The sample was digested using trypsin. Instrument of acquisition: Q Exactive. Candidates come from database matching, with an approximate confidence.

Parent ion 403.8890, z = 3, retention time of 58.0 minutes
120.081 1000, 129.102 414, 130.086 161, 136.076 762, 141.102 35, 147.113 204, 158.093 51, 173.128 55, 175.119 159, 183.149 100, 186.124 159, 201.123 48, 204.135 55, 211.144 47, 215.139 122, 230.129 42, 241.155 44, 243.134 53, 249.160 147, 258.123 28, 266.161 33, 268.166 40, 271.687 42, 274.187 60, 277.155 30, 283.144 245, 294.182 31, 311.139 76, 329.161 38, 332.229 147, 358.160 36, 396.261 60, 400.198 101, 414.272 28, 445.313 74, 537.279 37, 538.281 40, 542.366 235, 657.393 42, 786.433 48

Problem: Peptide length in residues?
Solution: Length: 10 residues.

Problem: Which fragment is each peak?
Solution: {"y1": 147.113, "y3": 332.229, "y4": 445.313, "y5": 542.366, "y5++": 271.687, "y6": 657.393, "y7": 786.433, "b2": 311.139, "y1-H2O": 129.102, "y1-NH3": 130.086, "a2": 283.144, "int. PL-CO": 183.149, "int. GK": 186.124, "int. PL": 211.144, "int. LE-CO": 215.139, "int. LE": 243.134, "int. YL-CO": 249.160, "int. PLG": 268.166, "int. YL": 277.155, "int. LED": 358.160, "int. PLGK": 396.261, "immonium F": 120.081, "immonium Y": 136.076}

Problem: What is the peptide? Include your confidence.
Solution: FYLEDPLGKK [99%]

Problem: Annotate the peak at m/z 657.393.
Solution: m/z 657.393 is labelled y6, which refers to the last 6 residues (DPLGKK), charge 1+.